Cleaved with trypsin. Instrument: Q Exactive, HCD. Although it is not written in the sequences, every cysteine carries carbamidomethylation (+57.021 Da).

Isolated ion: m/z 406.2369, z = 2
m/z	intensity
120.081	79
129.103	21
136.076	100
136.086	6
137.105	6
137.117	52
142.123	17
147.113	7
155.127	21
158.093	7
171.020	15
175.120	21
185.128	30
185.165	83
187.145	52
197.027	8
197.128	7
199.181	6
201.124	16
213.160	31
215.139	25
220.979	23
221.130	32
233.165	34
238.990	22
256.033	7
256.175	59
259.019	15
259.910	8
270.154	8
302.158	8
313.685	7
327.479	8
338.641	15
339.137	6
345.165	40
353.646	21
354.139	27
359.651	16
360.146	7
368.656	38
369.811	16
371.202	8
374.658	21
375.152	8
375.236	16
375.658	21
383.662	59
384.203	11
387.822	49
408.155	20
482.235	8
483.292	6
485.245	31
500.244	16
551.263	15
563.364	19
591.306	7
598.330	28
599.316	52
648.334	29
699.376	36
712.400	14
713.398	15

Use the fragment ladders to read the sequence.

The precursor has m/z 406.2369 and charge 2+, which gives a neutral mass of 810.459 Da.

y ladder as read from the C-terminus, with water plus a proton (19.018) as the base:
y1 155.127: +136.109 = K(+8.01)
y2 256.175: +101.048 = T
y3 371.202: +115.027 = D
y4 500.244: +129.042 = E
y5 599.316: +99.072 = V
y6 712.400: +113.084 = L/I
Last y -> MH+ (whole peptide): 99.07 = V

The peptide VLVEDTK[Label:13C(6)15N(2)] is the match, with a theoretical mass of 810.458 Da. The mass differences alone cannot distinguish L from I.

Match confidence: 0.99
What each peak is: 185.17 (a2) | 256.18 (y2) | 599.32 (y5) | 137.12 (y1-H2O) | 213.16 (b2) | 155.13 (y1) | 500.24 (y4) | 712.40 (y6) | 482.24 (y4-H2O) | 371.20 (y3)